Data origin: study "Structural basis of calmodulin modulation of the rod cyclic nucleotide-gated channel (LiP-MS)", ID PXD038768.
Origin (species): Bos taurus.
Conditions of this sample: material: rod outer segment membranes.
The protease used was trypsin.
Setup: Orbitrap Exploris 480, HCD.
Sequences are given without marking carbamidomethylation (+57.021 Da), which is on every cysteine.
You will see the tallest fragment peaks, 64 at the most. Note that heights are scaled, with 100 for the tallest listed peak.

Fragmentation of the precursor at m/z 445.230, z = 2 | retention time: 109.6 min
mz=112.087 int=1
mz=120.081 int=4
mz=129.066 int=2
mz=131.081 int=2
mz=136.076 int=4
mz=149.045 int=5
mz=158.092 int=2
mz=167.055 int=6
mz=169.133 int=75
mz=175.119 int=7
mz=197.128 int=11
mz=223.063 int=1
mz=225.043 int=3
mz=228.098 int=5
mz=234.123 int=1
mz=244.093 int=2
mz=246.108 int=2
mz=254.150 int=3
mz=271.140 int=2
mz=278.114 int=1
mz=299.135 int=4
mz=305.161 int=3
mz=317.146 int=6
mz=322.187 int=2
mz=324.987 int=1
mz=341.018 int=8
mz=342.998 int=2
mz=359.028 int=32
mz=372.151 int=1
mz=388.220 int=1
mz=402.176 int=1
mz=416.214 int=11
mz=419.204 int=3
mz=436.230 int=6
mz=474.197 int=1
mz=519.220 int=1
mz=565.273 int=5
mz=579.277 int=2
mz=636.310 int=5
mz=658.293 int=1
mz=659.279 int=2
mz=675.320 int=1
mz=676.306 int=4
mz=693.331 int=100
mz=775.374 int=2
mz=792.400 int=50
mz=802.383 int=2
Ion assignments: y1 +R at 175.119 | y2 +F at 322.187 | y3 +N at 436.230 | y4 +E at 565.273 | y5 +A at 636.310 | y6 +G at 693.331 | y7 +V at 792.400 | b2 +PV at 197.128 | b3 +G at 254.150 | y1-17 at 158.092 | y2-17 at 305.161 | y3-17 at 419.204 | y6-18 at 675.320 | y6-17 at 676.306 | y7-17 at 775.374 | a2 at 169.133 | internal GA at 129.066 | internal EN at 244.093 | internal GAEN at 372.151 | immonium R-17 at 112.087 | immonium F at 120.081
Best candidate: PVGAENFR
Confidence: confident
Could also be: nothing close
Modifications: none; Molecular formula: C39H60N12O12; Theoretical neutral mass: 888.4454 Da; Intensity explained: 73%; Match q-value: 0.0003; Species: Bos taurus; Precursor neutral mass: 888.445 Da; Cleavage: one end was not made by the enzyme; Stretches of unproven order: none